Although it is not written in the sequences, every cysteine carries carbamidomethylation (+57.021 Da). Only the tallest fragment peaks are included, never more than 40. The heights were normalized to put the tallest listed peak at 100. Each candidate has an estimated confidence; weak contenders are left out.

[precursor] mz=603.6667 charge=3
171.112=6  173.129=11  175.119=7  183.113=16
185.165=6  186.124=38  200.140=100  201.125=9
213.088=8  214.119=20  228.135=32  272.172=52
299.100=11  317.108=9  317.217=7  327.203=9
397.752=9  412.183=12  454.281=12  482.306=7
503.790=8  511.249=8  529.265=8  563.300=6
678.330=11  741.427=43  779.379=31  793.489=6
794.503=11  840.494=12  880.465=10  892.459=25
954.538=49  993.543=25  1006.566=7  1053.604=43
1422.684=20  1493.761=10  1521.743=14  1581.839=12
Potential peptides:
1) NIVDGGSIVNVSSIHGLK (confidence 90%)
Modified residues: none
Calculated monoisotopic mass: 1807.9792 Da
Explained intensity: 56%
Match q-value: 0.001
Neutral mass: 1807.978 Da
Residues the ladder does not order: N1-I2, D4-I8, S12-I14, G16-K18
Annotation:
317.217,y3+
454.281,y4+
741.427,y7+
840.494,y8+
954.538,y9+
1053.604,y10+
228.135,b2+
327.203,b3+
200.140,a2+
171.112,internal GL
173.129,internal SI-CO
183.113,internal SI-H2O
186.124,internal VN-CO
201.125,internal SI
214.119,internal VN
317.108,internal DGGS

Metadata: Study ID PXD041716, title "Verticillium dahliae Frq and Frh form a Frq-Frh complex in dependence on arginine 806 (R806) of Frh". The sample derives from Verticillium dahliae JR2. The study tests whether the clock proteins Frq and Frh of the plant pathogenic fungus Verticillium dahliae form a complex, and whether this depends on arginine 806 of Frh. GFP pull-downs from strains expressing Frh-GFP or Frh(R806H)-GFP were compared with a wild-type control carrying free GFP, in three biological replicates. Sample conditions: strain: JR2; material: mycelium; medium: simulated xylem medium; time: 2 days; extract: GFP pull-down eluate. For digestion, trypsin was used. MS/MS acquired on Q Exactive HF. These are deconvoluted peaks, so an ion of higher charge, the precursor included, can appear at its 1+ m/z.